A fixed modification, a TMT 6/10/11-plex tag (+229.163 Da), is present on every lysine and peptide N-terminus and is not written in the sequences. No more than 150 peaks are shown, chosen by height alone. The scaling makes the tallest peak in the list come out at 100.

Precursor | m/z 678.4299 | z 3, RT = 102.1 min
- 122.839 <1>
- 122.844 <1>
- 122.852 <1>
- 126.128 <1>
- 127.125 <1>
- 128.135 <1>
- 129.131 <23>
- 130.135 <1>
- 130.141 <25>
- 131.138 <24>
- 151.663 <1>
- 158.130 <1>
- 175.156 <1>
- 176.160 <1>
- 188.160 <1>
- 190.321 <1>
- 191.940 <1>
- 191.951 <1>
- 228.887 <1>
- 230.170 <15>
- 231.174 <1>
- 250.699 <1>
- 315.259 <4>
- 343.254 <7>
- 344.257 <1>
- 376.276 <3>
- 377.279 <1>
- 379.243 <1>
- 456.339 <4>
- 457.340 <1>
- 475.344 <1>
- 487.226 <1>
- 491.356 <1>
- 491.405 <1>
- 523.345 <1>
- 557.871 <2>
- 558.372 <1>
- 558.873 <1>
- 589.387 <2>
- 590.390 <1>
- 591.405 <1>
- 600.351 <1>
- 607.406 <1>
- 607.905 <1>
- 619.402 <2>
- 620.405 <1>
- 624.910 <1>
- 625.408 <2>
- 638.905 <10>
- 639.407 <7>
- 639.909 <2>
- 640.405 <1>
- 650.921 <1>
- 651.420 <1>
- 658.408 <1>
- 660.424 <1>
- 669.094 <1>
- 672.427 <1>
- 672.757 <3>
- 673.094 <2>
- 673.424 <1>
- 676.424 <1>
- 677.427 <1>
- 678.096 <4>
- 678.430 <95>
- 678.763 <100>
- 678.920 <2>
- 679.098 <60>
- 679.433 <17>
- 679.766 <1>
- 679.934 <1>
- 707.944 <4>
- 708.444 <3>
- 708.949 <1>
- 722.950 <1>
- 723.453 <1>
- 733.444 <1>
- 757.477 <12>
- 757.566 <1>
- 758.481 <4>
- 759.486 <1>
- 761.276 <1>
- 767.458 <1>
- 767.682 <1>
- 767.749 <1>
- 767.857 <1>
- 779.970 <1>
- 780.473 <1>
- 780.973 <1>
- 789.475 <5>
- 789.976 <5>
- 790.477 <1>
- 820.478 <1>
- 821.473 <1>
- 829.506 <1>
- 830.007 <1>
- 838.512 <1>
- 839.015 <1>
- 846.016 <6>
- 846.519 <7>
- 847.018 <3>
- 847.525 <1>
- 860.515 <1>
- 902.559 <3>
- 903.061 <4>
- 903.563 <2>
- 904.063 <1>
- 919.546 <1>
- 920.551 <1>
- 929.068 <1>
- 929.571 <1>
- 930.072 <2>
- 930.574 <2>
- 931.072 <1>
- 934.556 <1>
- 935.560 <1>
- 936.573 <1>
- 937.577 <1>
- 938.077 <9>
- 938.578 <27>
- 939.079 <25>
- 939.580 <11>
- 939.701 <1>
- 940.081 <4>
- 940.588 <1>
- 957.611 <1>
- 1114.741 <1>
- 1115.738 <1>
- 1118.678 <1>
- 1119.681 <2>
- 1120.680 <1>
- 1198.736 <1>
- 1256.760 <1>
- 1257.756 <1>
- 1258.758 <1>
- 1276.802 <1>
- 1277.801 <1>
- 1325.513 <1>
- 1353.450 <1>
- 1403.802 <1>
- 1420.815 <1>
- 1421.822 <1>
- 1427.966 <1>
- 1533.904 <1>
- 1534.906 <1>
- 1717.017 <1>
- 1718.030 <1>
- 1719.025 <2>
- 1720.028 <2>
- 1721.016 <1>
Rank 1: ILYGGSVKPANVK
Confidence: firm
Modifications: only the fixed ones; Elemental formula: C86[13C]12H164N19[15N]3O23; Monoisotopic mass: 2032.2653 Da; Mass error: +1.2 ppm; Protein match: Triosephosphate isomerase (tpiA, A0A0J6UPB2); Protein positions: 208-220; Taxon: Lacticaseibacillus rhamnosus; Order taken from the database: none
Fragment assignments: precursor+++ isotope = 678.76, precursor+++ = 678.43, precursor+++ 2nd isotope = 679.10, reporter ion = 130.14, reporter ion = 131.14, reporter ion = 129.13, precursor+++ 3rd isotope = 679.43, cleaved tag = 230.17, y5+ = 757.48, b8++ = 638.91, b1+ = 343.25, b8++ isotope = 639.41, y12++ isotope = 846.52, y12++ = 846.02, y11++ = 789.48, y11++ isotope = 789.98, b2+ = 456.34, y10++ = 707.94, y5+ isotope = 758.48, a1+ = 315.26, y1+ = 376.28, y12++ 2nd isotope = 847.02, y10++ isotope = 708.44, precursor-NH3+++ = 672.76, y6++ = 557.87, b3+ = 619.40, precursor-NH3+++ isotope = 673.09, y3+ = 589.39, b8++ 2nd isotope = 639.91, reporter ion = 128.14, b11++ isotope = 780.47, b11++ = 779.97, y10++ 2nd isotope = 708.95, reporter ion = 126.13, reporter ion = 130.14, cleaved tag isotope = 231.17, b7+ = 919.55, y11++ 2nd isotope = 790.48, b6+ = 820.48, reporter ion = 127.13, b1+ isotope = 344.26, y2+ = 475.34, y6++ isotope = 558.37, b2+ isotope = 457.34, b7+ isotope = 920.55, b12++ = 829.51, b12++ isotope = 830.01, precursor-NH3+++ 2nd isotope = 673.42, b10++ = 722.95, b3+ isotope = 620.41, b11++ 2nd isotope = 780.97, y6+ = 1114.74, y3+ isotope = 590.39, y5+ 2nd isotope = 759.49, y4+ = 660.42, y8++ = 650.92, b10++ isotope = 723.45, y7++ isotope = 607.91, y7++ = 607.41, a3+ = 591.41, y1+ isotope = 377.28, y12++ 3rd isotope = 847.53, precursor-H2O+++ = 672.43, b8++ 3rd isotope = 640.41, y8++ isotope = 651.42, b8+ = 1276.80, y6++ 2nd isotope = 558.87, b4+ = 676.42, b4-H2O+ = 658.41, y6+ isotope = 1115.74, b5+ = 733.44, b8+ isotope = 1277.80, y5++ = 379.24

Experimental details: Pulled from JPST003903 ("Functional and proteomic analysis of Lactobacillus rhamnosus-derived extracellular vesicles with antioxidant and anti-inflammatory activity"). The origin of the sample is Lacticaseibacillus rhamnosus. Conditions of this sample: strain: BS-Pro-8 (KCTC 15876BP); material: bacterial vesicles (extracellular vesicles and cell-derived vesicles, pooled); method: TMT 6-plex, nano-LC C18, Orbitrap Exploris 480; tmt channels: extracellular vesicles and cell-derived vesicles. Cleaved with trypsin. Spectra were acquired by HCD fragmentation.